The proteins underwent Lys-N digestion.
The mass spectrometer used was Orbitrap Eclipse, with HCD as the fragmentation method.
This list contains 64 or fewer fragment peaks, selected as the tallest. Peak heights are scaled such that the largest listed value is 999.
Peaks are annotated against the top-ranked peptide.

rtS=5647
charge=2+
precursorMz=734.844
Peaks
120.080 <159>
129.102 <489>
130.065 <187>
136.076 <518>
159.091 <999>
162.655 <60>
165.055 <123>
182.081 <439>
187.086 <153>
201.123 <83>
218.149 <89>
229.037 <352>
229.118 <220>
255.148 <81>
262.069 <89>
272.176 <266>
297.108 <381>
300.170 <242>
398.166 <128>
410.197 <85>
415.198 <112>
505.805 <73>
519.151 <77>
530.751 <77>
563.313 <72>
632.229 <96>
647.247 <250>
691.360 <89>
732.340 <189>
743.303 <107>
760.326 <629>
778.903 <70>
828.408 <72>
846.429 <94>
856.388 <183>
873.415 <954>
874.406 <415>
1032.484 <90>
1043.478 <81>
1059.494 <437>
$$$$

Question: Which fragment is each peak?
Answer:
mz,ion
136.076,imm. Y
159.091,imm. W
182.081,y1
201.123,internal-LD-CO
229.118,internal-LD
272.176,internal-LW-CO
297.108,y2
300.170,internal-LW
410.197,y3
415.198,internal-WLD
519.151,internal-C[+57.0215]DEN
647.247,b5
732.340,a6
743.303,b6-NH3
760.326,b6
856.388,b7-NH3
873.415,b7
1059.494,b8

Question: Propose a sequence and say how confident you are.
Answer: KC[+57.0215]DENILWLDY
Estimated probability: 0.99

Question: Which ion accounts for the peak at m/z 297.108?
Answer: m/z 297.108: y2, the last 2 residues (DY), charge 1+.

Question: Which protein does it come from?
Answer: Pyruvate kinase PKM (PKM, P14618), residues 151 to 161.